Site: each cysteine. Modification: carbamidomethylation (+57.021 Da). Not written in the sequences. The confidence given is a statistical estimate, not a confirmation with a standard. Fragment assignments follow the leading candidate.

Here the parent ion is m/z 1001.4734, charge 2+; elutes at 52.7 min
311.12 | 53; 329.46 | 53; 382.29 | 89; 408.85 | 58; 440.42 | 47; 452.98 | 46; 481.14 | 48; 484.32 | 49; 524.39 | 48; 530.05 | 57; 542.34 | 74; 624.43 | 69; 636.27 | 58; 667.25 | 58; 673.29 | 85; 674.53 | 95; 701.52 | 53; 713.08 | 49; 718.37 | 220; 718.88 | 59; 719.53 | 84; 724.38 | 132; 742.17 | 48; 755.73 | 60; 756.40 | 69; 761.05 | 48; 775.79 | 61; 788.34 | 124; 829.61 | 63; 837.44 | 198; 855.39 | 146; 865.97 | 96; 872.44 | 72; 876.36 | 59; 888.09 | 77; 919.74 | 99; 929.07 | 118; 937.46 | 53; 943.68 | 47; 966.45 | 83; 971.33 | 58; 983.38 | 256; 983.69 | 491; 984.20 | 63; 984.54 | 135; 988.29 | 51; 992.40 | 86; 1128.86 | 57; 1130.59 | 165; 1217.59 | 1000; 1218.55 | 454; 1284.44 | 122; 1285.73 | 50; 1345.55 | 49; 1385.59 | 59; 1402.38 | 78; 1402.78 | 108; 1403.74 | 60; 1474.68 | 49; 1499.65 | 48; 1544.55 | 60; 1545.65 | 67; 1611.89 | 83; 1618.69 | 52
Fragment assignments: 718.37 is y6; 1217.59 is y10; 1345.55 is y11; 673.29 is y11^2+; 1402.78 is y12; 865.97 is y16^2+; 966.45 is y18^2+; 1284.44 is b13; 1611.89 is b16; 440.42 is b5-H2O; 992.40 is precursor-H2O^2+; 1218.55 is y10 M+1; 1403.74 is y12 M+1
Top hit: AAESVAAGKPWTDTPESER
Estimated confidence: 99%
Lower-ranked matches: nothing close
Modifications: none; Elemental formula: C85H132N24O32; Precursor mass error: -5.8 ppm; Intensity explained: 37%; Species: Prymnesium parvum; Observed mass: 2000.932 Da

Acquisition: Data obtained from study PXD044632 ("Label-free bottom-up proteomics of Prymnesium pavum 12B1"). Organism(s): Prymnesium parvum. Sample conditions: strain: 12B1; material: lyophilized cell pellet; extract: tryptic peptides (urea/SDS lysate). Enzyme: trypsin. Acquired on Orbitrap Fusion with CID. Fragment tolerance: 0.5 m/z.